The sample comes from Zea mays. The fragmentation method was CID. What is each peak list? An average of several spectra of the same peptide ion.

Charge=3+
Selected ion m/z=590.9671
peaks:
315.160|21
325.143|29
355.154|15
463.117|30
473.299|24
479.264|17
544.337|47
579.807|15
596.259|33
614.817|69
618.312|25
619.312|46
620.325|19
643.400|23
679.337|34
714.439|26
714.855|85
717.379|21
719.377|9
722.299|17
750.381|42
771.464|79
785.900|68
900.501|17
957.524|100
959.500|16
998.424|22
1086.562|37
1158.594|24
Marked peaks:
  957.524 y(10)
  714.855 y(15)^2
  771.464 y(8)
  614.817 y(13)^2
  785.900 y(17)^2
  544.337 y(5)
  750.381 y(16)^2
  1086.562 y(11)
  679.337 y(14)^2
  596.259 b(7)-18
  325.143 b(4)-18
  714.439 y(7)
  473.299 y(4)
  643.400 y(6)
  479.264 y(10)^2
  900.501 y(9)
Ranking:
  EAAAAEAAEGEGAVATKPK (high, 99%)
Backbone bonds with an ion: 13 of 18